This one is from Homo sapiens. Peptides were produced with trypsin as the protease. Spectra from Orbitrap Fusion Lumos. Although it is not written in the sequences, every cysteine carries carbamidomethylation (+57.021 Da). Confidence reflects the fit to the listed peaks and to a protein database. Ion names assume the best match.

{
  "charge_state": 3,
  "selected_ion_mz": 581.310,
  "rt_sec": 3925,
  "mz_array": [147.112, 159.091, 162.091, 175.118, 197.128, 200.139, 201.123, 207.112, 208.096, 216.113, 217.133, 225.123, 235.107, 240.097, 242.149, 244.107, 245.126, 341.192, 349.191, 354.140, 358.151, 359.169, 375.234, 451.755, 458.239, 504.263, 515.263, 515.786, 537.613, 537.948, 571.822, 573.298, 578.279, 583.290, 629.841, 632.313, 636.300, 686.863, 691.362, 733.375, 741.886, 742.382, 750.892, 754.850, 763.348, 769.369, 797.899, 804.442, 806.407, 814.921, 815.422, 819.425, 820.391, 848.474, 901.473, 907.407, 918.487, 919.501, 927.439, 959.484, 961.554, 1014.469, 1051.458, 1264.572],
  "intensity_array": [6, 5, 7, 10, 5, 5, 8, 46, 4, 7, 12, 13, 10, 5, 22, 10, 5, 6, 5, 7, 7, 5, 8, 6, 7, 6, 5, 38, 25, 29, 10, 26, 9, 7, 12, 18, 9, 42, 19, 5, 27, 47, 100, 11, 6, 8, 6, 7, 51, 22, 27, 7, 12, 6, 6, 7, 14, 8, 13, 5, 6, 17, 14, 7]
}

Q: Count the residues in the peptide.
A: A total of 14 residues.

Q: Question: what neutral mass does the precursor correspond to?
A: The m/z less the proton mass (1.00728), all multiplied by 3, is 1740.908 Da.

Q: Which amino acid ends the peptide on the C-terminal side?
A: R (arginine).

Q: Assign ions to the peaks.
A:
y1 +R	175.118
y3 +LS	375.234
y7^2	451.755
y8^2 +Q	515.786
y9^2 +D	573.298
y10^2 +L	629.841
y11^2 +N	686.863
y12^2 +Q	750.892
y13^2 +Q	814.921
b2 +IQ	242.149
y2-NH3	245.126
y12-H2O^2	741.886
y12-NH3^2	742.382
y13-NH3^2	806.407
b2-NH3	225.123
internal-LS	201.123
y13^2 13C	815.422

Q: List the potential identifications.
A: IQQNLDQLREELSR
How sure: 0.99

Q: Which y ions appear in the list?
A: y1, y3, y7, y8, y9, y10, y11, y12 and y13.

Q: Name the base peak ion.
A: The peak at m/z 750.892 is the ion y12^2, which here means the last 12 residues (QNLDQLREELSR), charge 2+.

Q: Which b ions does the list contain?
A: b2.

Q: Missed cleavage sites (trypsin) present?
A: 1, C-terminal to R9.